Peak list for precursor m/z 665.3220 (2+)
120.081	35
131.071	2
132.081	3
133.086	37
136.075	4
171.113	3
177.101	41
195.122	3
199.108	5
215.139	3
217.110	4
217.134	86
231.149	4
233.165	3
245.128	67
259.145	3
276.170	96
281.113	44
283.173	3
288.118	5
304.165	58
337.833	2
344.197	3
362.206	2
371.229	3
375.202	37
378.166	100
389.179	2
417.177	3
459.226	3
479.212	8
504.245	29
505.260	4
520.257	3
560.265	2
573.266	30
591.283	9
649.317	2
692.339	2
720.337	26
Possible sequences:
1. [Carbamidomethyl]-FVAESFLTPFD | favoured
Peak assignments:
120.081 → F immonium
171.113 → internal-VA
177.101 → a1
199.108 → internal-TP
215.139 → internal-LT
217.134 → internal-PF-CO
245.128 → internal-PF
276.170 → a2
281.113 → y2
288.118 → internal-AES
304.165 → b2
344.197 → internal-FLT-H2O
362.206 → internal-FLT
375.202 → b3
378.166 → y3
479.212 → y4
504.245 → b4
573.266 → b5-H2O
591.283 → b5
720.337 → b6-H2O

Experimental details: The sample analysed here came from Verticillium dahliae JR2. Conditions of this sample: strain: JR2; material: mycelium; medium: simulated xylem medium; time: 2 days; extract: GFP pull-down eluate. Enzyme: trypsin. Spectra from Q Exactive HF. Fragments with a clear isotope pattern were recalculated as singly charged ions.